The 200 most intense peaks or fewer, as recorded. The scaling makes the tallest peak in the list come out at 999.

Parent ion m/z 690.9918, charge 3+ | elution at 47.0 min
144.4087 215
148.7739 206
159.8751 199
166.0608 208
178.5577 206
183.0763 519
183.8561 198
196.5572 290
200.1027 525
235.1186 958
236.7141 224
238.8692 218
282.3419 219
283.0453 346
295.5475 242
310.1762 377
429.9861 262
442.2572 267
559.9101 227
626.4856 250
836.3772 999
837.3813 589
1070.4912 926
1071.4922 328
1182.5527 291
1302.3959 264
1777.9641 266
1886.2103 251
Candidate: AQEETIETVPHPADQDYK - low, 60%; else none of these - low, 40%
Precursor neutral mass: 2069.954 Da
Ion assignments: 183.0763 [b2-NH3], 200.1027 [b2], 310.1762 [y2], 836.3772 [y7], 837.3813 [y7 13C], 1070.4912 [y9], 1071.4922 [y9 13C]

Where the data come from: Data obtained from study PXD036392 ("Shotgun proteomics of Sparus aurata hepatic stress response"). The sample is from Sparus aurata. Experimental condition: material: liver; trial: net handling; time: 45 days. Proteolysis: trypsin. The spectra were recorded on Q Exactive.